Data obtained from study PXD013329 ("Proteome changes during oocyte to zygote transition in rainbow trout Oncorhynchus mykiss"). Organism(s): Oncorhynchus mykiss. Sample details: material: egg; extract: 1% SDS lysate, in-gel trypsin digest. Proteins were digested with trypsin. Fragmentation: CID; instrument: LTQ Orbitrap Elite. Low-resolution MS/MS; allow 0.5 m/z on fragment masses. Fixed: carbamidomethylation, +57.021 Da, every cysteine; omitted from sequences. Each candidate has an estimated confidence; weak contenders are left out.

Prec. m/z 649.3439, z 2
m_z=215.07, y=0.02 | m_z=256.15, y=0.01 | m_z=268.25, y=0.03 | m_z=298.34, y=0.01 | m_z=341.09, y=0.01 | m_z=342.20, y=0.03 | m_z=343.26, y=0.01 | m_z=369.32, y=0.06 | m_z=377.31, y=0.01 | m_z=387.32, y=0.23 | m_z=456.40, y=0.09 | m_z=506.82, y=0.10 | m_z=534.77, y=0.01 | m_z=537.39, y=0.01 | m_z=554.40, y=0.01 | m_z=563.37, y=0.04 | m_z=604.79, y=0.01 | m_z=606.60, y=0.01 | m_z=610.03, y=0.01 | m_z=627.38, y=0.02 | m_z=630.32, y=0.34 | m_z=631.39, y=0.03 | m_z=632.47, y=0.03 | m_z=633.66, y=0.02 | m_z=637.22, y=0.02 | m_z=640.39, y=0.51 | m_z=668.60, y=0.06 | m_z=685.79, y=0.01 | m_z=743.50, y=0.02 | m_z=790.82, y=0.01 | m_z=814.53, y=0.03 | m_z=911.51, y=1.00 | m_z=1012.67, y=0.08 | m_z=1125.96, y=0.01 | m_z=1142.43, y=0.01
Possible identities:
  ATLTPALPETFH, 0.99
Elemental formula: C60H92N14O18; Monoisotopic mass: 1296.6714 Da; Precursor mass error: +1.4 ppm; Share of listed intensity explained: 89%; Backbone bonds with an ion: 5 of 11; Measured neutral mass: 1296.673 Da; Termini: one end was not made by the enzyme; Stretches of unproven order: A1-T2, A6-L7, P8-H12
Fragment assignments:
630.32 → y5
814.53 → y7
911.51 → y8
1012.67 → y9
506.82 → y9(2+)
563.37 → y10(2+)
387.32 → b4
668.60 → b7
268.25 → b3-H2O
369.32 → b4-H2O
456.40 → a5 or y8(2+)
640.39 → parent-H2O(2+)
631.39 → y5 iso1